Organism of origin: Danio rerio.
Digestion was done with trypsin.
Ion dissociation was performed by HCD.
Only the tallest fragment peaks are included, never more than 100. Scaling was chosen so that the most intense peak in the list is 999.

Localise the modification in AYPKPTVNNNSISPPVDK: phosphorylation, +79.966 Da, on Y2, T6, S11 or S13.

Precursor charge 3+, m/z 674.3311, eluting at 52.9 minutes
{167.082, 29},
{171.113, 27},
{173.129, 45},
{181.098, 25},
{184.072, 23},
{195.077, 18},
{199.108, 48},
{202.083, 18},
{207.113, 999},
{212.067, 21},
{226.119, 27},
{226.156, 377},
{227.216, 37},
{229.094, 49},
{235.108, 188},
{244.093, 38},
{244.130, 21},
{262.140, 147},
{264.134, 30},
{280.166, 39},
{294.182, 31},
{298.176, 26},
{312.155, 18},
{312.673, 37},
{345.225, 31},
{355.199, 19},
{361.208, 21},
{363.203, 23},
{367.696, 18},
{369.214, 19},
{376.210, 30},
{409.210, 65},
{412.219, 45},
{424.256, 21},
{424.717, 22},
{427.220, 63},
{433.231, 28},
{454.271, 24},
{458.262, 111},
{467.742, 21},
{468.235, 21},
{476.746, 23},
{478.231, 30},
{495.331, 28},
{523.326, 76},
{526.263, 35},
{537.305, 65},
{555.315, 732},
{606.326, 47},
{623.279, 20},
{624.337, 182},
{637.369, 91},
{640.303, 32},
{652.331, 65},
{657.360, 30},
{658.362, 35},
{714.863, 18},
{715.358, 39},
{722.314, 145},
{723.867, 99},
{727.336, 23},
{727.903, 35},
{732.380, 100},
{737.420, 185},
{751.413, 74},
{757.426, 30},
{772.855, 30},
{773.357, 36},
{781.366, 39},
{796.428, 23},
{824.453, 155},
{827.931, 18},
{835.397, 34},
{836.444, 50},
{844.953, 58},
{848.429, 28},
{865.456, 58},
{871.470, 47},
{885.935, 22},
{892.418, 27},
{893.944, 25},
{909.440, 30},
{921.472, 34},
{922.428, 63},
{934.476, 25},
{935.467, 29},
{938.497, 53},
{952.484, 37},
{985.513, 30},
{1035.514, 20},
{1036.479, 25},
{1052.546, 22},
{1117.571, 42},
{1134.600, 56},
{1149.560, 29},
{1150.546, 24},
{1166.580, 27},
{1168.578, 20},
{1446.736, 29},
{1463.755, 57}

Site = S13; peptide = AYPKPTVNNNSIS[+79.9663]PPVDK. What is seen for y6 at 722.314 and y7 at 835.397 fits S13 and does not fit S11. The site that agrees with y6 at 722.314, b8 at 871.470 and y8 at 922.428 is S13 and not T6. Supporting ion data: b2 at 235.108, y6 at 722.314 and y8 at 922.428. Fit: S13, not Y2.

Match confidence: 99%
What each peak is: 171.113 is internal PT-CO | 181.098 is internal PT-H2O | 184.072 is internal NS-H2O | 199.108 is internal PT | 202.083 is internal NS | 207.113 is a2 | 226.156 is internal PK | 229.094 is internal NN | 235.108 is b2 | 244.130 is y2-H2O | 262.140 is y2 | 280.166 is internal PTV-H2O | 294.182 is internal PPV | 298.176 is internal PTV | 312.155 is internal PVD | 312.673 is y6-H3PO4++ | 361.208 is y3 | 369.214 is y7-H3PO4++ | 409.210 is internal PPVD | 412.219 is internal PTVN | 424.256 is internal PKPT | 458.262 is y4 | 523.326 is internal PKPTV | 526.263 is internal PTVNN | 537.305 is y5-H2O | 555.315 is y5 | 624.337 is y6-H3PO4 | 637.369 is internal PKPTVN | 640.303 is internal PTVNNN | 658.362 is b6 | 722.314 is y6 | 732.380 is y14-H3PO4++ | 737.420 is y7-H3PO4 | 757.426 is b7 | 772.855 is y14-NH3++ | 773.357 is b14-H2O++ | 781.366 is y14++ | 796.428 is y15-H3PO4++ | 824.453 is y8-H3PO4 | 835.397 is y7 | 844.953 is y16-H3PO4++ | 871.470 is b8 | 893.944 is y16++ | 922.428 is y8 | 938.497 is y9-H3PO4 | 985.513 is b9 | 1036.479 is y9 | 1052.546 is y10-H3PO4 | 1166.580 is y11-H3PO4 | 1168.578 is b11-H2O | 1463.755 is y14-H3PO4